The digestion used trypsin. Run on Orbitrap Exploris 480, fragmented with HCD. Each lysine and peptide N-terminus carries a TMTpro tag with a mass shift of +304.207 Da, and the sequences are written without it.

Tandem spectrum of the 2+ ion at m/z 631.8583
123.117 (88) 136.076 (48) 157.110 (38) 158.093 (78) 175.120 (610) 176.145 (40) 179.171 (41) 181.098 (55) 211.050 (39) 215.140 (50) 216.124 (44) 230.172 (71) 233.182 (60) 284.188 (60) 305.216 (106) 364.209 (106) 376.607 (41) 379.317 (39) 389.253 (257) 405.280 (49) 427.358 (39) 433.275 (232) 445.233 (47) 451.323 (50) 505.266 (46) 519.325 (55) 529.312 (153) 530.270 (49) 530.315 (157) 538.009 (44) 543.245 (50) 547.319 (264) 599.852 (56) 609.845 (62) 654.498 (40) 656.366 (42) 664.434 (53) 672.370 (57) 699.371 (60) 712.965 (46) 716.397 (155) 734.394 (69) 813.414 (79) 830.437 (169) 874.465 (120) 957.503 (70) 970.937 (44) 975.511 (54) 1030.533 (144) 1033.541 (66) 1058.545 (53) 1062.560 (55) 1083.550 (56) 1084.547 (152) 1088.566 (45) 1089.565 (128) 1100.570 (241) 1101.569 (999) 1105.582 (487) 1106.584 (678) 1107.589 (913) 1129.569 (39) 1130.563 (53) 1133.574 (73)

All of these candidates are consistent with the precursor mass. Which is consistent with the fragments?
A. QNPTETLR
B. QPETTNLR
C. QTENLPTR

Candidate A. The number of matched b and y ions is 8 for A, 4 for B and 3 for C.

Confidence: 0.95
Fragment assignments:
* 175.120 = y_1
* 547.319 = b_2
* 389.253 = y_3
* 433.275 = b_1
* 830.437 = y_7
* 716.397 = y_6
* 529.312 = b_2-H2O
* 874.465 = b_5
* 305.216 = whole tag
* 813.414 = y_7-NH3
* 158.093 = y_1-NH3
* 957.503 = b_6-H2O
* 699.371 = y_6-NH3
* 519.325 = a_2
* 975.511 = b_6
* 405.280 = a_1
* 445.233 = int(TETL)
* 157.110 = y_1-H2O